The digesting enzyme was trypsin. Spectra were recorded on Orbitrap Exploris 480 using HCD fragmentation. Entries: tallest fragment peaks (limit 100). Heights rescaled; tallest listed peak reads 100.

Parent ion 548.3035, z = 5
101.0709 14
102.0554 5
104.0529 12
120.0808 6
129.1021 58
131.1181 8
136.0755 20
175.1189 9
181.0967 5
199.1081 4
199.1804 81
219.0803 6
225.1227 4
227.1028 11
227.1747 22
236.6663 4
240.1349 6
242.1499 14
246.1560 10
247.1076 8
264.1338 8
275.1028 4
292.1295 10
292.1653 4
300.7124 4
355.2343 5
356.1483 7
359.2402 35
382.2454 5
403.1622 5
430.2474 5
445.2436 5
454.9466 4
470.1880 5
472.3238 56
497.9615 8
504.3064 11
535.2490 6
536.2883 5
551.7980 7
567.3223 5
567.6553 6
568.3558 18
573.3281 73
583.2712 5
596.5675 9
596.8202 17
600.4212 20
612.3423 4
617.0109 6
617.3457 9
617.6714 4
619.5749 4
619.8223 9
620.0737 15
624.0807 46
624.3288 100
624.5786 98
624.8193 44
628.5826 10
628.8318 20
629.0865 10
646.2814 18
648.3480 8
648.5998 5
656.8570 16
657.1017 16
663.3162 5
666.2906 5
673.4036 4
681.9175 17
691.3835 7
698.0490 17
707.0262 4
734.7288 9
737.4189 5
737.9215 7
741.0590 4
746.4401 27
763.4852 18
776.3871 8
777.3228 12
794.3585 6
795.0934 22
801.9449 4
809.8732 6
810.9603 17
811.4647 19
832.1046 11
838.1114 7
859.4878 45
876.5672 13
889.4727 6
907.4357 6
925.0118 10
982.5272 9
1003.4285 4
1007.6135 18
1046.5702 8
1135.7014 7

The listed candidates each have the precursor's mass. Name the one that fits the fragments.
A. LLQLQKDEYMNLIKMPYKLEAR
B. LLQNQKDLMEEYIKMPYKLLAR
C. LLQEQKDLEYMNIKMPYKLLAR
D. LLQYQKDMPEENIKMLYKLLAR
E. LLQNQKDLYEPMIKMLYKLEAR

Best fit: D

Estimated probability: 99%
Explained peaks:
175.1189,y1
246.1560,y2
359.2402,y3
472.3238,y4
236.6663,y4^2
600.4212,y5
300.7124,y5^2
763.4852,y6
382.2454,y6^2
876.5672,y7
1007.6135,y8
504.3064,y8^2
1135.7014,y9
568.3558,y9^2
681.9175,y11^2
454.9466,y11^3
746.4401,y12^2
497.9615,y12^3
810.9603,y13^2
859.4878,y14^2
573.3281,y14^3
925.0118,y15^2
617.0109,y15^3
982.5272,y16^2
1046.5702,y17^2
698.0490,y17^3
795.0934,y19^3
227.1747,b2
355.2343,b3
889.4727,b7
445.2436,b7^2
673.4036,y11-NH3^2
737.9215,y12-NH3^2
199.1804,a2
199.1081,internal PE-CO
227.1028,internal PE
242.1499,internal LQ
264.1338,internal QY-CO
292.1295,internal QY
292.1653,internal YK
356.1483,internal PEE
470.1880,internal PEEN
535.2490,internal YQKD
536.2883,internal KMLY
583.2712,internal PEENI
101.0709,imm. Q
102.0554,imm. E
104.0529,imm. M
136.0755,imm. Y
617.3457,y15^3 13C
811.4647,y13^2 13C